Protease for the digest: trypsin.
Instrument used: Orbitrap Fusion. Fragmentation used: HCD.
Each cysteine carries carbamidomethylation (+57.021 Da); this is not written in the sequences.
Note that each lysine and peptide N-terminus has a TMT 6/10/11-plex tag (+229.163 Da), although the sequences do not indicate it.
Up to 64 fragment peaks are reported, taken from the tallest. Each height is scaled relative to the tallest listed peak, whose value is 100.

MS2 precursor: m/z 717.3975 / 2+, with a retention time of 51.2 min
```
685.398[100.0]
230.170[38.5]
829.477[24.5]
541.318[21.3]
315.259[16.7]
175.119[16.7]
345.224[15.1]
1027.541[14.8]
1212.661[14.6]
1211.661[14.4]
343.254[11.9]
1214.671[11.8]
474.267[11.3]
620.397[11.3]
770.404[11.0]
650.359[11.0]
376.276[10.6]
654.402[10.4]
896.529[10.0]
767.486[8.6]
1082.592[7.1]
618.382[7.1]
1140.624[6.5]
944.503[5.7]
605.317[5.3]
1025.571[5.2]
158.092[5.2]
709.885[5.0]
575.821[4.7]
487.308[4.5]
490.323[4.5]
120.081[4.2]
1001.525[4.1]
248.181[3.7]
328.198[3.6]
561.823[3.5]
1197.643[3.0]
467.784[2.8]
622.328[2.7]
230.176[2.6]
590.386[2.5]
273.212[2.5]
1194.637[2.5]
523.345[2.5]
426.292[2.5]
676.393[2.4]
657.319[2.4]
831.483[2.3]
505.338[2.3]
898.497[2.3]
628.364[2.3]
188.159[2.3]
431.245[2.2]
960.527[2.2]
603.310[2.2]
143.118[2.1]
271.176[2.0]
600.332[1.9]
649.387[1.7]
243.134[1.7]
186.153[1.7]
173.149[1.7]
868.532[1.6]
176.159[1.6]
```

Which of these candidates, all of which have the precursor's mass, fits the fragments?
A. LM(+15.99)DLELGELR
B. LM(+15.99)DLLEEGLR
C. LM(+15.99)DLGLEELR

Selected: B, LM(+15.99)DLLEEGLR. Matching b and y ions: 7 for A, 10 for B and 5 for C.

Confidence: confident
Annotation: 175.119 = y1, 345.224 = y3, 474.267 = y4, 603.310 = y5, 829.477 = y7, 944.503 = y8, 343.254 = b1, 605.317 = b3, 831.483 = b5, 960.527 = b6, 158.092 = y1-NH3, 271.176 = y2-NH3, 328.198 = y3-NH3, 1027.541 = y9-CH4SO, 426.292 = b2-CH4SO, 541.318 = b3-CH4SO, 654.402 = b4-CH4SO, 767.486 = b5-CH4SO, 896.529 = b6-CH4SO, 1025.571 = b7-CH4SO, 1082.592 = b8-CH4SO, 315.259 = a1, 685.398 = p-CH4SO²⁺, 230.170 = cleaved tag